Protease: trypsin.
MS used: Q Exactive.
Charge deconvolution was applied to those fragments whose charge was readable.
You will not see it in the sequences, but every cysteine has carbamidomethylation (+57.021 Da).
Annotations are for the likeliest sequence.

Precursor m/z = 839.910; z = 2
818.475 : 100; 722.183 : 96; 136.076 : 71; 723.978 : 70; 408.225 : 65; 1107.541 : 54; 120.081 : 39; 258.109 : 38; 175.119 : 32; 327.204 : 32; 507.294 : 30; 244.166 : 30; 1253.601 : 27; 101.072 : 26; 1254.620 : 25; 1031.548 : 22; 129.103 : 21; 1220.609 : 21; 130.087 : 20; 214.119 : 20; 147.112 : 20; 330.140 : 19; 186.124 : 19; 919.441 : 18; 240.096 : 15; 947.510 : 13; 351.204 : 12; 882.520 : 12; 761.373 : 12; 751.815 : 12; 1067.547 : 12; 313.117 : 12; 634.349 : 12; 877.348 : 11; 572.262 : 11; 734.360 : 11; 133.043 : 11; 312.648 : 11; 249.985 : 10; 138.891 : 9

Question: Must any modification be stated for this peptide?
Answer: Negative.

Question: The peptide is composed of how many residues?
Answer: The peptide has 15 residues.

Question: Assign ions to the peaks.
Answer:
immonium Q	101.072
immonium F	120.081
y1-H2O+	129.103
y1-NH3+	130.087
immonium C(cam)	133.043
y1+	147.112
internal VGG	214.119
b3-NH3+	313.117
internal IVGG	327.204
b3+	330.140
y3+	351.204
y4+	408.225
y5+	507.294
b5+	572.262
y8+	818.475
y9+	947.510
y10+	1107.541
b11-H2O+	1253.601

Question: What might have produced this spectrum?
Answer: SNQELCEPTIVGGFK
Reliability: 0.99
Next best: none in contention

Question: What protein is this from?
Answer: Mitogen-activated protein kinase (Tb08.10J17.940, Q580X5), residues 4 to 18.

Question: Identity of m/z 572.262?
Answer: m/z 572.262: b5+, the first 5 residues (SNQEL), charge 1+.

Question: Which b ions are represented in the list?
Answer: b3 and b5.